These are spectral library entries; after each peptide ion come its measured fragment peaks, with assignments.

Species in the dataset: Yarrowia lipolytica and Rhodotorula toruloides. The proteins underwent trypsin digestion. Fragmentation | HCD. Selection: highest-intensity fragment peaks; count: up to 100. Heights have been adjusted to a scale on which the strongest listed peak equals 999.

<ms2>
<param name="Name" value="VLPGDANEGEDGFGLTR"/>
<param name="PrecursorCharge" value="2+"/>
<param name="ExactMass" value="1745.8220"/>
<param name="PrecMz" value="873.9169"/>
<mzs>153.577 175.119 178.308 178.327 185.163 213.159 270.107 313.148 341.143 410.166 438.160 446.272 455.187 456.168 567.210 580.270 584.228 593.340 650.361 758.837 765.389 767.841 770.300 788.305 824.388 885.325 894.430 951.453 1080.495 1194.539 1265.578 1380.598 1437.624 1534.679</mzs>
<intensities>10 14 22 30 53 24 59 13 52 16 40 28 40 12 20 11 28 16 139 65 98 999 23 14 42 33 31 155 69 74 54 30 45 101</intensities>
<annotation>"" "y1+" "" "" "a2+" "b2+" "PGD internal" "" "PGDA internal" "" "" "y4+" "PGDAN internal" "" "" "" "PGDANE internal" "y5+" "y6+" "y15-H2O++" "y7+" "y15++" "" "" "y16++" "" "y8+" "y9+" "y10+" "y11+" "y12+" "y13+" "y14+" "y15+"</annotation>
</ms2>
Match confidence: 99%

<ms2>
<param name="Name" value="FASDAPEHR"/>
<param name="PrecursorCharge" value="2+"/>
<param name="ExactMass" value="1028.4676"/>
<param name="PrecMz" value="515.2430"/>
<mzs>110.071 116.070 120.071 120.081 129.964 130.376 141.102 159.077 163.563 169.097 175.119 178.319 180.760 191.118 203.066 219.113 255.297 256.094 261.100 269.641 274.104 281.660 305.160 306.146 307.637 312.178 317.147 319.174 333.179 333.679 343.421 345.142 362.670 369.201 378.238 394.834 397.184 403.160 403.725 406.189 411.183 416.889 417.227 418.883 419.055 421.171 432.704 435.900 436.893 436.968 441.222 441.707 446.211 454.894 454.975 456.929 461.912 464.216 466.897 472.912 474.194 474.885 475.895 478.850 484.880 492.209 496.795 496.858 496.964 498.829 506.236 532.882 538.274 609.311 637.346 638.345 643.656 665.346 666.350 680.385 681.386 708.378 709.382 724.337 793.356 794.349 811.369 833.433 834.439 864.383 877.468 882.406 975.965</mzs>
<intensities>11 12 20 580 10 12 31 22 15 20 92 36 16 569 39 401 16 33 15 81 76 15 93 61 16 128 21 19 79 81 15 59 37 16 15 15 90 40 20 307 26 76 20 46 25 62 45 19 49 25 36 187 31 74 26 48 23 40 26 71 25 47 48 81 48 37 13 742 81 16 160 97 608 505 36 49 17 73 81 25 26 50 70 277 28 18 999 22 70 20 31 237 18</intensities>
<annotation>"imm. H" "" "" "imm. F" "" "" "AP-CO internal" "AS internal" "" "AP internal" "y1+" "" "" "a2+" "SD internal" "b2+" "" "ASD-H2O internal" "" "y4++" "ASD internal" "" "y5++" "b3+" "" "y2+" "" "" "" "" "" "ASDA internal" "y6++" "" "" "" "y7-H2O++" "b4-H2O+" "" "y7++" "" "" "" "" "" "b4+" "y8-H2O++" "" "" "" "y3+" "y8++" "" "" "" "" "" "a5+" "" "" "b5-H2O+" "" "" "" "" "b5+" "" "" "" "" "parent-H2O++" "" "y4+" "y5+" "" "" "" "" "" "" "" "" "" "y6+" "y7-H2O+" "y7-NH3+" "y7+" "" "" "" "" "y8+" ""</annotation>
</ms2>
Match confidence: 99%

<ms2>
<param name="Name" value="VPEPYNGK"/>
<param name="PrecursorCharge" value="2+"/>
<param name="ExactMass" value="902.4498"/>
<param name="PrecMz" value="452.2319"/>
<mzs>110.071 129.101 136.074 143.117 147.112 169.133 178.316 197.127 199.107 204.133 227.102 233.128 261.123 289.649 301.153 318.176 326.170 375.166 393.693 394.183 402.697 450.199 481.239 560.281 561.264 578.293 689.324 707.335 786.374 804.388</mzs>
<intensities>11 24 29 32 12 84 13 69 199 35 301 10 12 34 12 61 38 36 49 17 999 12 30 36 33 768 112 156 10 216</intensities>
<annotation>"" "y1-H2O+" "imm. Y" "" "y1+" "a2+" "" "b2+" "PE-CO internal" "y2+" "PE internal" "PY-CO internal" "PY internal" "y5++" "y3-NH3+" "y3+" "b3+" "PYN internal" "y7-H2O++" "y7-NH3++" "y7++" "" "y4+" "" "y5-NH3+" "y5+" "y6-H2O+" "y6+" "y7-H2O+" "y7+"</annotation>
</ms2>
Match confidence: 99%

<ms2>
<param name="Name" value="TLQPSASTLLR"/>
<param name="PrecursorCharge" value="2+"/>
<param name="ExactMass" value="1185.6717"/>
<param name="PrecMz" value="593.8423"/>
<mzs>173.128 175.119 178.320 187.144 201.124 209.092 211.117 215.139 232.165 239.113 242.150 288.203 296.125 339.166 343.198 367.162 401.289 422.748 469.257 477.772 486.779 502.334 561.315 584.792 589.365 645.363 660.403 747.430 758.454 759.438 826.470 844.485 947.494 955.519 972.541</mzs>
<intensities>11 33 19 265 12 14 10 132 22 14 20 14 15 11 87 15 12 66 14 254 13 22 17 11 73 11 21 62 12 10 19 999 18 46 121</intensities>
<annotation>"" "y1+" "" "a2+" "" "" "" "b2+" "" "" "LQ internal" "y2+" "" "" "b3+" "" "y3+" "y8++" "" "y9-H2O++" "y9++" "y4+" "" "" "y5+" "" "y6+" "y7+" "" "" "y8-H2O+" "y8+" "" "y9-NH3+" "y9+"</annotation>
</ms2>
Match confidence: 99%

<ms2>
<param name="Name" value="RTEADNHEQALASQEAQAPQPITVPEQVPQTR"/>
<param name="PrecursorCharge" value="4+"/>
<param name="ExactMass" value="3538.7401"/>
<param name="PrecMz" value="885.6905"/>
<mzs>114.281 115.086 126.069 134.095 161.197 173.459 178.308 178.327 183.148 184.947 199.108 200.101 226.118 227.102 238.117 256.127 294.181 297.156 312.190 327.165 355.160 393.250 411.259 436.260 454.233 477.756 487.251 501.278 502.265 519.293 541.236 560.923 566.732 573.263 576.756 600.346 615.273 618.359 633.296 650.970 668.815 682.881 687.310 703.328 703.843 712.327 713.809 728.405 763.615 767.358 776.361 776.872 795.436 795.924 824.364 826.889 831.892 840.884 852.733 853.934 857.454 867.892 870.408 876.402 926.436 931.921 940.432 953.418 954.500 966.941 975.951 1033.005 1053.563 1074.504 1081.468 1088.505 1152.498 1154.616 1193.562 1228.521 1235.096 1237.604 1244.102 1265.580 1267.718 1284.620 1293.631 1329.549 1336.629 1364.756 1426.613 1589.878</mzs>
<intensities>14 40 15 16 18 18 42 60 66 18 39 45 217 35 59 49 164 28 61 62 41 48 49 33 25 111 31 179 31 33 42 115 26 65 121 29 27 30 97 82 183 132 35 37 31 31 207 79 24 61 93 31 105 26 29 41 27 301 45 52 32 59 41 216 47 37 365 59 999 39 632 28 100 52 33 370 32 217 43 44 75 25 35 86 37 53 48 43 71 341 230 109</intensities>
<annotation>"" "" "" "" "" "" "" "" "" "" "PE-CO internal" "QA internal" "PQ internal" "PE internal" "" "" "PIT-H2O internal" "QAP internal" "PIT internal" "PQT internal" "PEQ internal" "" "PITV internal" "" "VPEQ internal" "y8++" "" "y4+" "" "" "b9++" "b15+++" "" "b5+" "b10++" "y5+" "" "" "b11++" "b18+++" "b12++" "y12++" "b6+" "b13-H2O++" "" "b13++" "" "y6+" "" "b14-H2O++" "b14++" "" "y14++" "" "b7+" "" "" "b15++" "" "" "y7+" "b16-NH3++" "" "b16++" "" "b17-NH3++" "b17++" "" "y8+" "b18-H2O++" "b18++" "" "y9+" "" "b9+" "b20++" "b10+" "y10+" "b22++" "" "b23-H2O++" "" "b23++" "b11+" "" "b24-H2O++" "b24++" "" "b12+" "y12+" "" "y14+"</annotation>
</ms2>
Match confidence: 99%